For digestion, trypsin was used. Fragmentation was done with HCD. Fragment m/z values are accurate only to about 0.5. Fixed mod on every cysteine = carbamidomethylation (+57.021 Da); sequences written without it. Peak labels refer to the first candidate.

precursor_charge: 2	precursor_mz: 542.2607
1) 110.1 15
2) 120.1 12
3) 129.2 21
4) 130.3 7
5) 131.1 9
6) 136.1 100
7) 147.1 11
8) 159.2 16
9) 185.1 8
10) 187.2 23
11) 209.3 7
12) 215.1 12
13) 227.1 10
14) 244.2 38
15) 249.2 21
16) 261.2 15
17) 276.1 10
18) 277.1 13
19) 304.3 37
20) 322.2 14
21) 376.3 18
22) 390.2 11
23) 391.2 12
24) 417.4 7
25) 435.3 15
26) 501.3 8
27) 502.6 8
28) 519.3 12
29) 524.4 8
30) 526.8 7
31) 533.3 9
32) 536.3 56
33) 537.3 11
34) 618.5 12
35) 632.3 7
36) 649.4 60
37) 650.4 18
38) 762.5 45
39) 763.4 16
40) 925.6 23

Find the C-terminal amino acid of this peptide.
Lysine, written K.

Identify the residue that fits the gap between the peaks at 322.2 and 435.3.
The gap equals 113.1 and corresponds to leucine or isoleucine (L/I), which has a residue mass of 113.1.

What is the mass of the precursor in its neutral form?
Taking the proton mass 1.00728 off the m/z and then multiplying by 2 gives 1082.507 Da.

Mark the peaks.
y1 = 147.1, y2 = 261.2, y3 = 376.3, y4 = 536.3, y5 = 649.4, y6 = 762.5, y7 = 925.6, b2 = 159.2, b3 = 322.2, b4 = 435.3, y1-H2O = 129.2, y2-NH3 = 244.2, y4-NH3 = 519.3, y5-NH3 = 632.3, b3-H2O = 304.3, b4-H2O = 417.4, a2 = 131.1, prec-H2O^2 = 533.3, imm Y = 136.1, y4 isotope = 537.3, y5 isotope = 650.4, y6 isotope = 763.4

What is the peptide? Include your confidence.
GTYLICDNK
Est. probability: 0.99
Could also be: none close

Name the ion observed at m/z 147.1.
m/z: 147.1 | Ion: y1 | Description: the last residue (K), charge 1+

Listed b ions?
b2, b3 and b4.

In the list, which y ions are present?
y1, y2, y3, y4, y5, y6 and y7.